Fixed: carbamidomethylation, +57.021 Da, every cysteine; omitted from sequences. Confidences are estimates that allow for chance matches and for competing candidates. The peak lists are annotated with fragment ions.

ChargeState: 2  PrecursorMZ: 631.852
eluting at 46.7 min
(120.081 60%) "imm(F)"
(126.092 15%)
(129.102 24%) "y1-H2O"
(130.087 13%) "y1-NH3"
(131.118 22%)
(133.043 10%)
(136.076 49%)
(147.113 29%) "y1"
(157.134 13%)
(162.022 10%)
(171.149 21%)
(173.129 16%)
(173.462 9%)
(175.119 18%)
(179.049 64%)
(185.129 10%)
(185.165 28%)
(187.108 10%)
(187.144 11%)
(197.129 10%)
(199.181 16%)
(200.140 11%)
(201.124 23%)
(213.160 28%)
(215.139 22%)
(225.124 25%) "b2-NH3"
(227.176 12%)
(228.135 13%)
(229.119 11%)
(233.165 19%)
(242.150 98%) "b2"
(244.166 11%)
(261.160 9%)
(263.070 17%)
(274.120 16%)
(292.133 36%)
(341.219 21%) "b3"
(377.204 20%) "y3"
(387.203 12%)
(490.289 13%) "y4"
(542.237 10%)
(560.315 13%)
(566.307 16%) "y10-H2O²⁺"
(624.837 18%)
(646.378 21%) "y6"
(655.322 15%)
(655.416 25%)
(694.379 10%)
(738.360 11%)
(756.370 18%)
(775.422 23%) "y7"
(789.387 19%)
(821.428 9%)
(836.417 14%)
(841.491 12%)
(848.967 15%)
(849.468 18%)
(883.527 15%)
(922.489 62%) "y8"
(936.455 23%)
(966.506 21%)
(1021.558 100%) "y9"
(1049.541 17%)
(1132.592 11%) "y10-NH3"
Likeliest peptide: IQVFEGVITEK
Chance of being right: 99%
Mods: none; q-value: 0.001; Neutral mass: 1261.689 Da; Order not fixed by the main ion series: I1-Q2, G6-V7, T9-E10

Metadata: Experimental condition: organism: mouse gut microbiome with Escherichia coli spike-in; material: feces peptides spiked with E. coli peptides; treatment: 13C-labeled E. coli peptide spike-in; dose: 2 atom% 13C. The protease here was trypsin. Precursors were fragmented using HCD; instrument: Orbitrap Fusion.